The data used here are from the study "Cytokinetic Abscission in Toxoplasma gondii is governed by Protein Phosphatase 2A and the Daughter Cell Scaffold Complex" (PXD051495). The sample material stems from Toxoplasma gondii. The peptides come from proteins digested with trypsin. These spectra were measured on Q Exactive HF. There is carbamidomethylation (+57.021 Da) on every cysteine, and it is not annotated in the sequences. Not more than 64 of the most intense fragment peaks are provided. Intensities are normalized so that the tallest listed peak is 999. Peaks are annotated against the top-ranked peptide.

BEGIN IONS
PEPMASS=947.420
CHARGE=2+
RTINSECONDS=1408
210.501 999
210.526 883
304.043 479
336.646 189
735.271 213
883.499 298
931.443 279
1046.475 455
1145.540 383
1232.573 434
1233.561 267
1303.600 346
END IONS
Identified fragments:
ion	m/z
y9	931.44
y10	1046.48
y11	1145.54
y12	1232.57
y13	1303.60
ID: DSVDSSASVDGGQQGDLEK
ID confidence: probable
Alternatives: none in contention
Elemental formula: C74H120N22O36; Monoisotopic mass: 1892.8236 Da; Order not fixed by the main ion series: D1-S6, G11-K19